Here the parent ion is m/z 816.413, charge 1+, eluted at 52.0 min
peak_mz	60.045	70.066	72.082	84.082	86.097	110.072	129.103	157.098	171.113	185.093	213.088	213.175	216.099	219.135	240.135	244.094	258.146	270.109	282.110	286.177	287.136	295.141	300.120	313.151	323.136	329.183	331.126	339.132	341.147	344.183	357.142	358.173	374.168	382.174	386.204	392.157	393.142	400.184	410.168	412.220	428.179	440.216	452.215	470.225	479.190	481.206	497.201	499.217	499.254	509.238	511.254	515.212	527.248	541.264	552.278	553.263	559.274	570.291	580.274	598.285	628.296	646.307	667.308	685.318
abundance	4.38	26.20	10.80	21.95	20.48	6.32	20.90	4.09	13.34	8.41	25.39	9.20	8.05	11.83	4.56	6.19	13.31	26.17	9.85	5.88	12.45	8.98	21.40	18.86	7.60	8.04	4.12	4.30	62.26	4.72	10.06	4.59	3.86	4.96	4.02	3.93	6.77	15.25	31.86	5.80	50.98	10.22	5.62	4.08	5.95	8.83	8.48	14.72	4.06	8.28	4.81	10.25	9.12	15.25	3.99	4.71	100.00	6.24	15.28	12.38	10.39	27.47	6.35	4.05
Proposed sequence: VASPDGASL
Estimated confidence: high, 99%
Mods: none
Elemental formula: C34H57N9O14
Source protein: Phospholipid-transporting ATPase VD (ATP10D, Q9P241)
Order not fixed by the main ion series: V1-A2, P4-D5
Marked peaks:
60.045 → imm(S)
70.066 → imm(P)
72.082 → imm(V)
86.097 → imm(L/I)
171.113 → b2
216.099 → internal GAS
219.135 → y2
244.094 → internal DGA
258.146 → b3
270.109 → internal PDG
282.110 → internal SPD-H2O
300.120 → internal SPD
329.183 → y4-H2O
331.126 → internal DGAS
341.147 → internal PDGA
357.142 → internal SPDG
428.179 → internal PDGAS
452.215 → b5-H2O
470.225 → b5
499.254 → a6
509.238 → b6-H2O
527.248 → b6
541.264 → y6-H2O
559.274 → y6
570.291 → a7
580.274 → b7-H2O
598.285 → b7
628.296 → y7-H2O
646.307 → y7
667.308 → b8-H2O
685.318 → b8

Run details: The sample was sourced from Homo sapiens. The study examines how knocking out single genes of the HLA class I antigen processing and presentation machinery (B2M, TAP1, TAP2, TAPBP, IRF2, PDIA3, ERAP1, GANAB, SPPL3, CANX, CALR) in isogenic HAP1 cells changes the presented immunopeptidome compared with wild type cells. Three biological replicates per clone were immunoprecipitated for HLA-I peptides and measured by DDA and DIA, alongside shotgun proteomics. Digestion enzyme: none used. Fragmentation by HCD; spectra measured on Q Exactive HF.